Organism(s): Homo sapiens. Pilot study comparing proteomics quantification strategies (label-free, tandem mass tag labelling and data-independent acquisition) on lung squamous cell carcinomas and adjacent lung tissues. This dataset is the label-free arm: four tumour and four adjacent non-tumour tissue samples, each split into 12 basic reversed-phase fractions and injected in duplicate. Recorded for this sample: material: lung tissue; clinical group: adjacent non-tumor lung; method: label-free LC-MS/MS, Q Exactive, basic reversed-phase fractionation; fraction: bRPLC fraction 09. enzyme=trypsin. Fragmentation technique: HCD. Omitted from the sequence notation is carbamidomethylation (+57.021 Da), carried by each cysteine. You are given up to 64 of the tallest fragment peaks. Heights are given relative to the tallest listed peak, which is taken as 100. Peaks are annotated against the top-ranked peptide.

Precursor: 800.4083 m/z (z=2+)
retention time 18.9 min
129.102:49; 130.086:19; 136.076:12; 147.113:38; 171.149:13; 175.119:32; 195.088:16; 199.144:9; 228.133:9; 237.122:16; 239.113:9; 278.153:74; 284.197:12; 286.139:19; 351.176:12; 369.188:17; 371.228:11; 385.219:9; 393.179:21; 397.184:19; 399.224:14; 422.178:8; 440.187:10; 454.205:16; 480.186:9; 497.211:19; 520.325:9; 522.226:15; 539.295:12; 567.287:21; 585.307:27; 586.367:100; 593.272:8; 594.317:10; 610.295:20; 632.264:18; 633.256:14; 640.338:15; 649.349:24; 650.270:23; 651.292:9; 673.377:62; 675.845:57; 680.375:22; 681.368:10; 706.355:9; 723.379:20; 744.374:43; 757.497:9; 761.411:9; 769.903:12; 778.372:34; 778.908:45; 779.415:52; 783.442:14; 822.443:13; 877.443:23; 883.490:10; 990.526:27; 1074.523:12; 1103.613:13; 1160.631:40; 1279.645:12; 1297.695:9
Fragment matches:
* 147.113 = y1 +K
* 278.153 = y2 +M
* 393.179 = y3 +D
* 522.226 = y4 +E
* 650.270 = y5 +Q
* 778.372 = y6 +K
* 877.443 = y7 +V
* 990.526 = y8 +L
* 1103.613 = y9 +L
* 1160.631 = y10 +G
* 1297.695 = y11 +H
* 649.349 = y11²⁺
* 440.187 = b4
* 497.211 = b5 +G
* 610.295 = b6 +L
* 723.379 = b7 +L
* 822.443 = b8 +V
* 129.102 = y1-H2O
* 130.086 = y1-NH3
* 632.264 = y5-H2O
* 633.256 = y5-NH3
* 640.338 = y11-H2O²⁺
* 422.178 = b4-H2O
* 284.197 = internal GLL
ID: [+43.0058]-TGTHGLLVKQEDMK
Estimated confidence: 0.99
Chemical formula: C67H114N20O23S
Calculated monoisotopic mass: 1598.8086 Da
Precursor mass error: -4.1 ppm
Backbone bonds with an ion: 11 of 13
Protein match: Alpha-2-macroglobulin (A2M, P01023)
Location: 508-521
Observed mass: 1598.802 Da